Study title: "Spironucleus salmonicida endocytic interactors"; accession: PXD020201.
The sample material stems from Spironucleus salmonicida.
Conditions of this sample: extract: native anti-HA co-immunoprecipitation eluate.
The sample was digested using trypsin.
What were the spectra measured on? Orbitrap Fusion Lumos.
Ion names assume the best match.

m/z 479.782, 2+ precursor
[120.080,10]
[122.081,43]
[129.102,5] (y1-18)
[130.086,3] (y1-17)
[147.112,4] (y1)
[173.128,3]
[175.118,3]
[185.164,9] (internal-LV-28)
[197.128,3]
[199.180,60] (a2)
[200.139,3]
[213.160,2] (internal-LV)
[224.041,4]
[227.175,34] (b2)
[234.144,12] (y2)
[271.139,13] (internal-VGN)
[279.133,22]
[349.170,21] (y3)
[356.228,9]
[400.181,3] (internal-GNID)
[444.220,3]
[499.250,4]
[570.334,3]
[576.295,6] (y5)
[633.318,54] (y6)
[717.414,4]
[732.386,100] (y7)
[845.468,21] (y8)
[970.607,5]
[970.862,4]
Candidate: ILVGNIDSK
Chance of being right: 99%
Also possible: none in contention
Chemical formula: C42H75N11O14
Share of listed intensity explained: 74%
Bonds covered: 7 of 8
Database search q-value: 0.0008
Protein match: BBSome complex member BBS5 (SS50377_17552, V6LPV3)
Position in protein: 86-94